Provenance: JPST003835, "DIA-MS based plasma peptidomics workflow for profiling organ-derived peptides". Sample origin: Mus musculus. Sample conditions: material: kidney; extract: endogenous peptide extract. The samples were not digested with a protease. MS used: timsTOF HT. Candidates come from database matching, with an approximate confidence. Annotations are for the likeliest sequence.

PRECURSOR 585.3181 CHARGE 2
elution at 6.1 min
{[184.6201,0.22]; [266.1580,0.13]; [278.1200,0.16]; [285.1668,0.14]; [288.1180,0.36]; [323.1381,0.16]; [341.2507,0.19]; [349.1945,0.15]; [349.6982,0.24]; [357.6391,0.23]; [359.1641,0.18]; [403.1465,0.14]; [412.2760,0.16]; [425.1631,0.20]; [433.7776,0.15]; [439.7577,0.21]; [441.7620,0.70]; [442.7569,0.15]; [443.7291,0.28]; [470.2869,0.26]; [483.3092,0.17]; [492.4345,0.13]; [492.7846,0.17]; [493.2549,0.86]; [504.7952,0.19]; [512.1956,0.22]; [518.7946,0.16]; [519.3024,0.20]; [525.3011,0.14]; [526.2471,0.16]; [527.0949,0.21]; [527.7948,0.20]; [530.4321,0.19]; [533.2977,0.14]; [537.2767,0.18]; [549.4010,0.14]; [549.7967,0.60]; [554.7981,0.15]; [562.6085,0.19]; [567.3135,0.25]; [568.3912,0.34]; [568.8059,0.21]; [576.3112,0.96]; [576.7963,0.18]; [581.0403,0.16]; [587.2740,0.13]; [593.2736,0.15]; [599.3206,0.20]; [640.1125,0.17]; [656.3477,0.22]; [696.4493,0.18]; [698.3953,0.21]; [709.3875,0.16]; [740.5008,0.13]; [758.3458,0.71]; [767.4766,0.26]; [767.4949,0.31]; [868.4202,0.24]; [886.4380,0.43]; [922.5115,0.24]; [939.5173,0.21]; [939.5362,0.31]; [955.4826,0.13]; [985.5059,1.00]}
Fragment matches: 285.1668 internal RQ, 288.1180 y3, 403.1465 y4, 441.7620 b8++, 443.7291 y8++, 493.2549 y9++, 518.7946 b10++, 549.7967 y10++, 568.3912 b5, 576.3112 precursor-H2O++, 576.7963 precursor-NH3++, 696.4493 b6, 758.3458 y7, 767.4949 b7, 868.4202 y8-H2O, 886.4380 y8, 922.5115 b9-NH3, 939.5362 b9, 985.5059 y9
Assignment: ALVKRQADGPD - very strong, 99%
Modifications: none; Precursor mass error: +1.4 ppm; Cleavages seen: 10 of 10; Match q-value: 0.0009